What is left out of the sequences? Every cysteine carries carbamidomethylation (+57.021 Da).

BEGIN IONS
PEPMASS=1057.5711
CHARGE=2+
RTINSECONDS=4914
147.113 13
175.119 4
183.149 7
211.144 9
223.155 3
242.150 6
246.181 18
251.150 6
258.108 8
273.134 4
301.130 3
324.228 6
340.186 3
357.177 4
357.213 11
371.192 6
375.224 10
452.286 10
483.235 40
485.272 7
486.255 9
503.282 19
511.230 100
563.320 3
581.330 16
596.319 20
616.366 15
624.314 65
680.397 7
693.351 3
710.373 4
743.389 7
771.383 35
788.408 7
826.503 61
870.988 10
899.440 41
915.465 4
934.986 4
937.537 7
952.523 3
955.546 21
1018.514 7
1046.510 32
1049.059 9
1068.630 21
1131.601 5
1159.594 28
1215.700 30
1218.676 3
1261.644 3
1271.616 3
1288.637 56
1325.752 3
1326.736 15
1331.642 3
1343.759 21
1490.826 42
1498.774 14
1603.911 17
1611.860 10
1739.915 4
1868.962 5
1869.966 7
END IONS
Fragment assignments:
* 147.113 = y1
* 183.149 = int PL-CO
* 211.144 = int PL
* 223.155 = int HL-CO
* 242.150 = int LQ
* 246.181 = y2
* 251.150 = int HL
* 258.108 = int QE
* 273.134 = int YH-CO
* 301.130 = int YH
* 324.228 = int PLL
* 340.186 = int IEP
* 357.177 = int QEV
* 357.213 = y3-H2O
* 371.192 = int LQE
* 375.224 = y3
* 452.286 = int PLLQ
* 483.235 = a4
* 485.272 = y4-H2O
* 486.255 = y4-NH3
* 503.282 = y4
* 511.230 = b4
* 581.330 = int PLLQE
* 596.319 = a5
* 616.366 = y5
* 624.314 = b5
* 680.397 = int PLLQEV
* 693.351 = b11(2+)
* 743.389 = a6
* 771.383 = b6
* 826.503 = y7
* 870.988 = y14(2+)
* 899.440 = b7
* 934.986 = b15(2+)
* 937.537 = y8-H2O
* 952.523 = y15(2+)
* 955.546 = y8
* 1018.514 = a8
* 1046.510 = b8
* 1049.059 = precursor-NH3(2+)
* 1068.630 = y9
* 1131.601 = a9
* 1159.594 = b9
* 1215.700 = y10
* 1271.616 = b10-NH3
* 1288.637 = b10
* 1325.752 = y11-H2O
* 1326.736 = y11-NH3
* 1343.759 = y11
* 1490.826 = y12
* 1498.774 = b12
* 1603.911 = y13
* 1611.860 = b13
* 1739.915 = b14
* 1868.962 = b15
* 1869.966 = b15 13C
Sequence: [Gln->pyro-Glu]-QVYHLFQFIEPLLQEVK, 0.99
Theoretical neutral mass: 2113.1248 Da | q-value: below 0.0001 | Source protein: SAM-dependent methyltransferase (H16_A0975, Q0KD03) | Organism: Cupriavidus necator | Precursor neutral mass: 2113.128 Da | Order not shown by the fragments: Q1-V2

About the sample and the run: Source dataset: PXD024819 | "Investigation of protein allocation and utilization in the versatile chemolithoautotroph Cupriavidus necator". Organism of origin: Cupriavidus necator H16. Sample conditions: strain: H16 (DSM 428); genome: GCA_000009285.2; material: whole cells; setting: chemostat steady state; medium: minimal medium, ammonium limitation (fructose carbon source); dilution rate: 0.20 per hour. Proteins were proteolysed with trypsin. Instrument = Q Exactive HF; fragmentation = HCD.